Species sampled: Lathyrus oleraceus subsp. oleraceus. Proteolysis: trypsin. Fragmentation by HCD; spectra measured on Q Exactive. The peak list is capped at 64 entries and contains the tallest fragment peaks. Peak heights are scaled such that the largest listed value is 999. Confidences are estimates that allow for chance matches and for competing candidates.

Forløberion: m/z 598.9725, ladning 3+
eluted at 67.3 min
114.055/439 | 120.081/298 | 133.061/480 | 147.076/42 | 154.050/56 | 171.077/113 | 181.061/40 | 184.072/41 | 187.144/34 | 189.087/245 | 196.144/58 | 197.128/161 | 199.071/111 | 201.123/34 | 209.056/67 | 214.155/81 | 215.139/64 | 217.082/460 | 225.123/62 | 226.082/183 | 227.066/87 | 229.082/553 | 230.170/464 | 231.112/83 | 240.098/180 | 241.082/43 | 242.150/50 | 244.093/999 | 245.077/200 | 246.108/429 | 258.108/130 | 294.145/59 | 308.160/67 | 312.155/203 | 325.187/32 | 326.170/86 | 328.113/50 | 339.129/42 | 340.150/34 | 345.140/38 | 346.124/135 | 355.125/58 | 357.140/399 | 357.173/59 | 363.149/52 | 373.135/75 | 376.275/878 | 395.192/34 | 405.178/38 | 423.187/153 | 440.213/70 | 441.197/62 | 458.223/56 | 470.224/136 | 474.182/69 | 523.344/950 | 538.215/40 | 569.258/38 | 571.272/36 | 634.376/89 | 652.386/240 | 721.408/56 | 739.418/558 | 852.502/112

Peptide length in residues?
The peptide is 13 residues long.

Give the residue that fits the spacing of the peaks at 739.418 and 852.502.
For a gap of 113.084, the match is leucine or isoleucine (L/I), with residue mass 113.084.

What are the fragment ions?
376.275	y1
523.344	y2
652.386	y3
739.418	y4
852.502	y5
114.055	b1
229.082	b2
357.140	b3
470.224	b4
571.272	b5
634.376	y3-H2O
721.408	y4-H2O
339.129	b3-H2O
187.144	int(LT-CO)
189.087	int(TD-CO)
197.128	int(LT-H2O)
199.071	int(TD-H2O)
201.123	int(IS)
214.155	int(QL-CO)
215.139	int(LT)
217.082	int(TD)
227.066	int(DE-H2O)
240.098	int(EQ-H2O)
242.150	int(QL)
244.093	int(DQ)
245.077	int(DE)
258.108	int(EQ)
328.113	int(TDE-H2O)
346.124	int(TDE)
355.125	int(DEQ-H2O)
373.135	int(DEQ)
458.223	int(DQLT)
474.182	int(TDEQ)
120.081	Imm-F
230.170	tag ion

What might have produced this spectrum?
(+42.01)-ADQLTDEQISEFK(+229.16)
Estimated probability: 0.99

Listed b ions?
b1, b2, b3, b4 and b5.

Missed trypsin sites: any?
No missed cleavages.

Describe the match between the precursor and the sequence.
The error is +3.9 ppm relative to the theoretical m/z of 598.9701.